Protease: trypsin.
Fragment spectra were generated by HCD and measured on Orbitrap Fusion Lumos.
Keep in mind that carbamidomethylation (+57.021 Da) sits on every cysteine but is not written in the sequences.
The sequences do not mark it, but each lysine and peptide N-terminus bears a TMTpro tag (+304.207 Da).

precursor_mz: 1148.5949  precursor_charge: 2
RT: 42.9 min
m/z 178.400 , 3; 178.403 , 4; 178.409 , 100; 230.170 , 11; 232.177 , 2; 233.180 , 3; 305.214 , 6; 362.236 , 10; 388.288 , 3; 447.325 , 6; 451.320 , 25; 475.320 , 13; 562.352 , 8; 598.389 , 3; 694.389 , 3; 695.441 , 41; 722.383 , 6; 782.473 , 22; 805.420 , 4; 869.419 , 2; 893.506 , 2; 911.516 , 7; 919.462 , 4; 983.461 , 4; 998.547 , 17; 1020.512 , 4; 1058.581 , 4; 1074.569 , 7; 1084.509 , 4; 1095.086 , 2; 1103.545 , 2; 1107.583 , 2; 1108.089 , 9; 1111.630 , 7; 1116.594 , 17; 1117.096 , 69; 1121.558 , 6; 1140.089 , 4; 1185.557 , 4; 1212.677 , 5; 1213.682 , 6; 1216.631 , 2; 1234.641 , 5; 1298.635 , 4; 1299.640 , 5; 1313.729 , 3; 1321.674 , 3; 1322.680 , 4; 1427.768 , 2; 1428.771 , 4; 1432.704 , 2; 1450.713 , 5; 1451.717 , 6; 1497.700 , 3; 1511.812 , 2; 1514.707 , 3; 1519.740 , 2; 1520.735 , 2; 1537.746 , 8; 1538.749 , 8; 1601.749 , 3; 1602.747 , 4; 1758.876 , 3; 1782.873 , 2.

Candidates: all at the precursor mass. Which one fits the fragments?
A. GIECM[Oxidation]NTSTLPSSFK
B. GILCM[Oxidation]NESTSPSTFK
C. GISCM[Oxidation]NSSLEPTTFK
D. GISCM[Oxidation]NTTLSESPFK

D - GISCM[Oxidation]NTTLSESPFK. Matched b and y ion counts: 4 for A, 4 for B, 10 for C and 21 for D.

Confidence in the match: 99%
Fragment annotation:
451.32: y1
598.39: y2
695.44: y3
782.47: y4
911.52: y5
998.55: y6
1111.63: y7
1212.68: y8
1313.73: y9
1427.77: y10
362.24: b1
475.32: b2
562.35: b3
722.38: b4
869.42: b5
983.46: b6
1084.51: b7
1185.56: b8
1298.64: b9
1514.71: b11
1601.75: b12
893.51: y5-H2O
805.42: b5-CH4SO
919.46: b6-CH4SO
1020.51: b7-CH4SO
1121.56: b8-CH4SO
1234.64: b9-CH4SO
1321.67: b10-CH4SO
1450.71: b11-CH4SO
1497.70: b11-NH3
1537.75: b12-CH4SO
447.33: a2
694.39: a4
1116.59: precursor-CH4SO^2+
1140.09: precursor-NH3^2+
305.21: intact tag
1213.68: y8 iso1
1299.64: b9 iso1
1322.68: b10-CH4SO iso1
1451.72: b11-CH4SO iso1
1538.75: b12-CH4SO iso1
1602.75: b12 iso1